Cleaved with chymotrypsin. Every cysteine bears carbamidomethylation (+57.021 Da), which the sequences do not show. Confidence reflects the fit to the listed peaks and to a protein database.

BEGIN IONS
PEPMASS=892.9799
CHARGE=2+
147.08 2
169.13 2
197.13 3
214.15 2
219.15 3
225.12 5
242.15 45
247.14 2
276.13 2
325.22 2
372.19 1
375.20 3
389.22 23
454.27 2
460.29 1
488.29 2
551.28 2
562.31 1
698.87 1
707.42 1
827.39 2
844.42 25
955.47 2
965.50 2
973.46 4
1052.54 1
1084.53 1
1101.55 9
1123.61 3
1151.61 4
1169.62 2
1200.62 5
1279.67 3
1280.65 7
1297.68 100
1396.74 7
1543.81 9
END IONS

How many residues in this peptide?
Length: 15 residues.

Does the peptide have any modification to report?
No, none.

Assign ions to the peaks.
| m/z | ion |
|---|---|
| 147.08 | y1 +Q |
| 844.42 | y7 |
| 973.46 | y8 +E |
| 1101.55 | y9 +K |
| 551.28 | y9²⁺ |
| 1200.62 | y10 +V |
| 1297.68 | y11 +P |
| 1396.74 | y12 +V |
| 698.87 | y12²⁺ |
| 1543.81 | y13 +F |
| 242.15 | b2 +LQ |
| 389.22 | b3 +F |
| 488.29 | b4 +V |
| 827.39 | y7-NH3 |
| 1084.53 | y9-NH3 |
| 1279.67 | y11-H2O |
| 1280.65 | y11-NH3 |
| 225.12 | b2-NH3 |
| 372.19 | b3-NH3 |
| 214.15 | a2 |
| 460.29 | a4 |
| 169.13 | int. VP-CO |
| 197.13 | int. VP |
| 219.15 | int. FV-CO |
| 247.14 | int. FV |
| 276.13 | int. QF |
| 325.22 | int. PVK |
| 375.20 | int. QFV |
| 454.27 | int. PVKE |
| 707.42 | int. PVKEPR |

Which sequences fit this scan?
LQFVPVKEPREESVQ
Match confidence: 0.99

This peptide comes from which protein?
Mitochondrial Ribosomal Protein, Small (mrps-22, Q9U3Q0), residues 100 to 114.

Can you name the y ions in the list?
y1, y7, y8, y9, y10, y11, y12 and y13.